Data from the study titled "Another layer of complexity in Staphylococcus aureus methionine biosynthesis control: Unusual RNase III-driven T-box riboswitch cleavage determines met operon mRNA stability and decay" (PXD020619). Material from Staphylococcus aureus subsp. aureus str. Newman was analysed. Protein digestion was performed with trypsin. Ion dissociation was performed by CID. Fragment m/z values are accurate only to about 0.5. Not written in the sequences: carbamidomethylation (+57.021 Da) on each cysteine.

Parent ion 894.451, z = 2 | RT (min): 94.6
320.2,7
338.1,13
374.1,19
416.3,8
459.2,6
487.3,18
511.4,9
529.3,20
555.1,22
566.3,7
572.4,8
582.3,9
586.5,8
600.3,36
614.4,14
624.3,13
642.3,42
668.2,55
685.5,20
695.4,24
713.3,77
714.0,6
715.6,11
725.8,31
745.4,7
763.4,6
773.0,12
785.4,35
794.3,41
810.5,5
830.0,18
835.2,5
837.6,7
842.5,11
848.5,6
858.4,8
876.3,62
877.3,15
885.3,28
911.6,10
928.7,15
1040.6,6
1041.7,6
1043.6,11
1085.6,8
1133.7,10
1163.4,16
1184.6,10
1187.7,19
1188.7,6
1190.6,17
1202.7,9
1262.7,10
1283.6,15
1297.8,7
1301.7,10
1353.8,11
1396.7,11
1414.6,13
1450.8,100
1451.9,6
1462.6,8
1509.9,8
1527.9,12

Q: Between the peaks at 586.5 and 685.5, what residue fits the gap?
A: The gap amounts to 99.0; the matching residue is valine (V) at residue mass 99.1.

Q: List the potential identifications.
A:
  EAHPYFDQDVVIIGGK, 0.99

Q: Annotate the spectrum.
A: b_3-H2O at 320.2, b_3 at 338.1, y_4 at 374.1, y_5 at 487.3, y_6 at 586.5, y_7 at 685.5, y_13^2 at 725.8, b_6 at 745.4, y_14-H2O^2 at 785.4, y_14^2 at 794.3, y_15^2 at 830.0, b_7-H2O at 842.5, precursor-H2O^2 at 885.3, y_9-NH3 at 911.6, y_9 at 928.7, y_10 at 1043.6, b_10-H2O at 1184.6, y_11 at 1190.6, b_10 at 1202.7, b_11-H2O at 1283.6, b_11 at 1301.7, y_12 at 1353.8, b_12-H2O at 1396.7, b_12 at 1414.6, y_13 at 1450.8, y_13 13C at 1451.9, b_13-H2O at 1509.9, b_13 at 1527.9

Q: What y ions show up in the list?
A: y4, y5, y6, y7, y9, y10, y11, y12, y13, y14 and y15.

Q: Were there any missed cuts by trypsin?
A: No missed cleavages.